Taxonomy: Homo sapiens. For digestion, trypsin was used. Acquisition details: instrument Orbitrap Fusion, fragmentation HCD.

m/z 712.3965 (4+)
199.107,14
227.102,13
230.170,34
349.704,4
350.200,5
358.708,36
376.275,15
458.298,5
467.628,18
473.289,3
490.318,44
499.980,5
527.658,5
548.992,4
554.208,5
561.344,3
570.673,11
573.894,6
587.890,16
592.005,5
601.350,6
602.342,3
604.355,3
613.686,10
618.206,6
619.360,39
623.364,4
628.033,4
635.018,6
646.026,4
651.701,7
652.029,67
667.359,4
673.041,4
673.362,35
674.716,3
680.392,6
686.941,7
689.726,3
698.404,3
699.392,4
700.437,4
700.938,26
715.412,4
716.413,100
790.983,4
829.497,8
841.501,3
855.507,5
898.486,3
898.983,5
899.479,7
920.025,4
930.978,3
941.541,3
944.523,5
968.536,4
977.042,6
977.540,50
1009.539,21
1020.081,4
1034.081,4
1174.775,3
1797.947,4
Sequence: (+229.16)-K(+229.16)ETK(+229.16)PEPM(+15.99)EEDLPENK(+229.16), confident
PTMs: a TMT 6/10/11-plex tag on the N-terminus, a TMT 6/10/11-plex tag on K1, a TMT 6/10/11-plex tag on K4, oxidation on M8 and a TMT 6/10/11-plex tag on K16
Chemical formula: C113[13C]16H212N24[15N]4O40S
Error: +0.5 ppm
Explained intensity: 63%
Cleavages seen: 11 of 15
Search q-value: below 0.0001
Species: Homo sapiens
Observed mass: 2845.557 Da
Annotation:
m/z 199.107: internal-PE-CO
m/z 227.102: internal-PE
m/z 230.170: intact tag
m/z 349.704: y4-H2O++
m/z 350.200: y4-NH3++
m/z 358.708: y4++
m/z 376.275: y1
m/z 467.628: b6+++
m/z 473.289: y2-NH3
m/z 490.318: y2
m/z 499.980: b7+++
m/z 548.992: b8+++
m/z 587.890: b4++
m/z 592.005: b9+++
m/z 601.350: y3-H2O
m/z 618.206: internal-PM(+15.99)EED
m/z 619.360: y3
m/z 635.018: b10+++
m/z 673.362: b11+++
m/z 698.404: y4-H2O
m/z 699.392: y4-NH3
m/z 700.938: b6++
m/z 716.413: y4
m/z 829.497: y5
m/z 944.523: y6
m/z 1009.539: b11++
m/z 1174.775: b4